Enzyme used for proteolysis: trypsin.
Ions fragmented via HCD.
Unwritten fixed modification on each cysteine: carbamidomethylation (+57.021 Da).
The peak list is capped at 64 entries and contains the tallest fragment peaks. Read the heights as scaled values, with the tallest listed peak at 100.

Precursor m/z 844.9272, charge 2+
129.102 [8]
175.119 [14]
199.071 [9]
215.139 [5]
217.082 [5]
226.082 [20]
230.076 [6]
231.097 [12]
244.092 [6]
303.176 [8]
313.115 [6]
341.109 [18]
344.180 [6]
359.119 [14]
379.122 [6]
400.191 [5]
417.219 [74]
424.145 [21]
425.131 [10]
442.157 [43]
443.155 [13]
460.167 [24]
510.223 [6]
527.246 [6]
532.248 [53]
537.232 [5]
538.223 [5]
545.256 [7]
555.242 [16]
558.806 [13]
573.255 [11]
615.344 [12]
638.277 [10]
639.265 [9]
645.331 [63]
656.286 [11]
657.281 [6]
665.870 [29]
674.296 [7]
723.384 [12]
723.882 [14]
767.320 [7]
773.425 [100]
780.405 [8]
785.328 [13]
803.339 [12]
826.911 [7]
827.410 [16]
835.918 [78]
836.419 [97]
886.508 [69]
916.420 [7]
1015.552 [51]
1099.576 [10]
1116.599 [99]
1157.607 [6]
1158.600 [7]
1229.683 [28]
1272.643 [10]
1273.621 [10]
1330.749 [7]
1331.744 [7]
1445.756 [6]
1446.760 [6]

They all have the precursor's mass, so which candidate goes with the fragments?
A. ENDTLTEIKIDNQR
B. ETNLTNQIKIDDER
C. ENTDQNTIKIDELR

Option A.

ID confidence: 99%
Fragment ions: 175.119 [y1]; 199.071 [internal DT-H2O]; 215.139 [internal TL]; 217.082 [internal DT]; 226.082 [b2-H2O]; 230.076 [internal ND]; 231.097 [internal TE]; 244.092 [b2]; 303.176 [y2]; 341.109 [b3-H2O]; 344.180 [internal LTE]; 359.119 [b3]; 400.191 [y3-NH3]; 417.219 [y3]; 442.157 [b4-H2O]; 460.167 [b4]; 532.248 [y4]; 545.256 [a5]; 555.242 [b5-H2O]; 558.806 [y9++]; 573.255 [b5]; 615.344 [y10++]; 645.331 [y5]; 656.286 [b6-H2O]; 665.870 [y11++]; 674.296 [b6]; 723.384 [y12++]; 723.882 [y12++ isotope]; 773.425 [y6]; 780.405 [y13++]; 785.328 [b7-H2O]; 803.339 [b7]; 835.918 [p-H2O++]; 836.419 [p-NH3++]; 886.508 [y7]; 916.420 [b8]; 1015.552 [y8]; 1099.576 [y9-NH3]; 1116.599 [y9]; 1157.607 [b10]; 1229.683 [y10]; 1272.643 [b11]; 1445.756 [y12]; 1446.760 [y12 isotope]